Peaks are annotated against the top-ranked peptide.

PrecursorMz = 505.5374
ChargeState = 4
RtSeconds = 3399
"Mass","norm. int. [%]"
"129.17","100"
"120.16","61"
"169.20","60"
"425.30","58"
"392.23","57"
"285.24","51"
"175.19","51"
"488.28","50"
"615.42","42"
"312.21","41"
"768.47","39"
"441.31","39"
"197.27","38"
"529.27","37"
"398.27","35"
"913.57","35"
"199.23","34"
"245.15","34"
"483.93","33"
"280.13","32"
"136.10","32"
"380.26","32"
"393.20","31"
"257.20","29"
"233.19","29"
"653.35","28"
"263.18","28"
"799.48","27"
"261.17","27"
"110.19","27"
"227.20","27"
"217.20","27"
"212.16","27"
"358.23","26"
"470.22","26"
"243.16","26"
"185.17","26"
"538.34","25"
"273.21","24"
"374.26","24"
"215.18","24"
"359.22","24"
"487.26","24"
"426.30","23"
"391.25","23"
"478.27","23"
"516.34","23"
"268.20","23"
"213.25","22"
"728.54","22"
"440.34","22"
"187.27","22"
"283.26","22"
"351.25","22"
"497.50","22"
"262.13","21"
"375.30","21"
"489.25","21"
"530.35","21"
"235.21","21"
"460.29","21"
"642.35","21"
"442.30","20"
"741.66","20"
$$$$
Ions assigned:
imm. F	120.16
y3	425.30
b2	285.24
y1	175.19
y2	312.21
y6	768.47
y7++	441.31
b4	529.27
b3	398.27
b8++	483.93
b3-H2O or b10+++	380.26
a2	257.20
y5	653.35
imm. H	110.19
y4	538.34
y12+++	460.29
b5	642.35
b13++	741.66
First choice: HFLMIKPVATLDDILHR
How sure: 99%
Mods: none; Molecular formula: C93H151N25O23S; Calculated mass: 2018.1135 Da; Precursor mass error: +3.4 ppm; Bond coverage: 12 of 16; Precursor neutral mass: 2018.120 Da; Order not shown by the fragments: H1-F2, K6-V8, A9-T10

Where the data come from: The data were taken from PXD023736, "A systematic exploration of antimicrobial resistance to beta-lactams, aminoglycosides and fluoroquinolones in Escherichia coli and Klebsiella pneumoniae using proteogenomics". The biological source of the sample is Escherichia coli. Sample conditions: material: cell pellet; medium: Mueller-Hinton II broth; time: overnight culture. The peptides result from digestion with trypsin. MS instrument: Orbitrap Fusion Lumos | fragmentation: HCD. Fragment masses are of low resolution, good to about 0.5 m/z.